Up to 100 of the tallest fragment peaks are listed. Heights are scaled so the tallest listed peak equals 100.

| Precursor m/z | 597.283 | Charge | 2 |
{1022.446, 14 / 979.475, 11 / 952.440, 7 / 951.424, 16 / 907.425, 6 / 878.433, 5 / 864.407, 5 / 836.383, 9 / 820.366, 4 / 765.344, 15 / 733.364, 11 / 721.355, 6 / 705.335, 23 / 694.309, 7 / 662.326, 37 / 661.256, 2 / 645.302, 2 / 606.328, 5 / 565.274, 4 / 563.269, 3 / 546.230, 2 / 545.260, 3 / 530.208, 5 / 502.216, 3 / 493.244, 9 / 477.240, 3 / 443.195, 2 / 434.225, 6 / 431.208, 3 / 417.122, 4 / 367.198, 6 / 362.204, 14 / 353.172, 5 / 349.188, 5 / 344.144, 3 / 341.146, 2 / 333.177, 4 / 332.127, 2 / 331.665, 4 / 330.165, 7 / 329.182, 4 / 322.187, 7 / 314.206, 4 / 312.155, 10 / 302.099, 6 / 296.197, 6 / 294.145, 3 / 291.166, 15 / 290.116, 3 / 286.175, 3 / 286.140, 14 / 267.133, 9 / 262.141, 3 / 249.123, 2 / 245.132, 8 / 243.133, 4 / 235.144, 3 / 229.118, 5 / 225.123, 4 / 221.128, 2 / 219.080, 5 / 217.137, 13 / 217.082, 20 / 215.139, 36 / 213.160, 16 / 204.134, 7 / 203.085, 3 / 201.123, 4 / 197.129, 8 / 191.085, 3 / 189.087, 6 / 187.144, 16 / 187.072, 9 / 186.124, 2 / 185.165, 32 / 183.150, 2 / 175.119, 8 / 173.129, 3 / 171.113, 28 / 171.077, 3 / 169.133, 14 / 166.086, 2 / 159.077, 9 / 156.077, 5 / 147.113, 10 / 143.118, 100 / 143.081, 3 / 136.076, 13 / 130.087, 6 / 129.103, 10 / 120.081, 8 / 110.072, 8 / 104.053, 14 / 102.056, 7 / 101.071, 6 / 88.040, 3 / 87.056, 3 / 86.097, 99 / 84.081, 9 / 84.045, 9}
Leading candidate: ELSMAPGGEFR
Confidence: good
Lower-ranked matches: none found
Modified residues: none
Bond coverage: 7 of 10
Measured neutral mass: 1192.551 Da
Interpreted peaks: 84.045 is imm. E-H2O, 86.097 is imm. L/I, 102.056 is a(1), 104.053 is imm. M, 120.081 is imm. F, 175.119 is y(1), 215.139 is a(2), 225.123 is b(2)-H2O, 243.133 is b(2), 290.116 is SMA internal, 312.155 is b(3)-H2O, 322.187 is y(2), 330.165 is b(3), 331.665 is y(6)^2, 341.146 is PGGE internal, 443.195 is b(4)-H2O, 565.274 is y(5), 645.302 is y(6)-NH3, 662.326 is y(6), 733.364 is y(7), 864.407 is y(8), 951.424 is y(9)
Further peaks fit a co-eluting peptide: GIDADDLMASGK [z=2] - 147.113 is y(1), 171.113 is b(2), 204.134 is y(2), 286.140 is b(3), 291.166 is y(3), 362.204 is y(4), 493.244 is y(5), 606.328 is y(6), 721.355 is y(7), 836.383 is y(8), 907.425 is y(9), 1022.446 is y(10)

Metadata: Protein digestion was performed with trypsin. Fragmentation method: HCD.